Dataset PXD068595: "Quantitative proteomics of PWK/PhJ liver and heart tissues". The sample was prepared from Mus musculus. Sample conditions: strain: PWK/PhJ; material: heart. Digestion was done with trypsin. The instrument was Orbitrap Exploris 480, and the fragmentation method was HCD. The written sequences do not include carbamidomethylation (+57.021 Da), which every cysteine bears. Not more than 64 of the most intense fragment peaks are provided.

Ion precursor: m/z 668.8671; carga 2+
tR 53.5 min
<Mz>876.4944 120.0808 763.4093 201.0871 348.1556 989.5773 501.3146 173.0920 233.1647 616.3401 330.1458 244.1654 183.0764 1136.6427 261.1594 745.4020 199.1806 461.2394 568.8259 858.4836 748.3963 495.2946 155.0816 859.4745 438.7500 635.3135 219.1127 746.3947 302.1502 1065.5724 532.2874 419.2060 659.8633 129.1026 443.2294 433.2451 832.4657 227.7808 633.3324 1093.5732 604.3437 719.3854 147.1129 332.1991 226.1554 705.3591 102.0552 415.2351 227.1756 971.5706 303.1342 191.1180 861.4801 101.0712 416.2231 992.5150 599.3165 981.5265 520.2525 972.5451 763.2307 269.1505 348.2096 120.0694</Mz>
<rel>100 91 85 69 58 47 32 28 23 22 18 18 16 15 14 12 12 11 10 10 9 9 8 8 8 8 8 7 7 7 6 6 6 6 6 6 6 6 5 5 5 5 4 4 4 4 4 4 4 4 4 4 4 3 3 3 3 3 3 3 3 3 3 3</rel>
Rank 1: EAFLLFDRTPK
Assignment confidence: very high
PTMs: none
Error: +0.7 ppm
Cleavages seen: 10 of 10
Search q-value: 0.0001
From protein: Myosin light chain 3 (Myl3, P09542)
Species: Mus musculus
Precursor neutral mass: 1335.720 Da
Residues the ladder does not order: none
Matched peaks: 147.11 is y1; 244.17 is y2; 501.31 is y4; 616.34 is y5; 763.41 is y6; 876.49 is y7; 438.75 is y7^2; 989.58 is y8; 495.29 is y8^2; 1136.64 is y9; 568.83 is y9^2; 604.34 is y10^2; 201.09 is b2; 348.16 is b3; 461.24 is b4; 992.52 is b8; 1093.57 is b9; 129.10 is y1-18; 226.16 is y2-18; 599.32 is y5-17; 745.40 is y6-18; 858.48 is y7-18; 859.47 is y7-17; 971.57 is y8-18; 972.55 is y8-17; 183.08 is b2-18; 330.15 is b3-18; 443.23 is b4-18; 102.06 is a1; 173.09 is a2; 433.25 is a4; 1065.57 is a9; 659.86 is precursor-18^2; 191.12 is int AF-28; 199.18 is int LL-28; 219.11 is int AF; 227.18 is int LL; 233.16 is int FL-28; 261.16 is int FL; 332.20 is int AFL; 419.21 is int FDR; 520.25 is int FDRT; 532.29 is int LFDR; 120.08 is Imm-F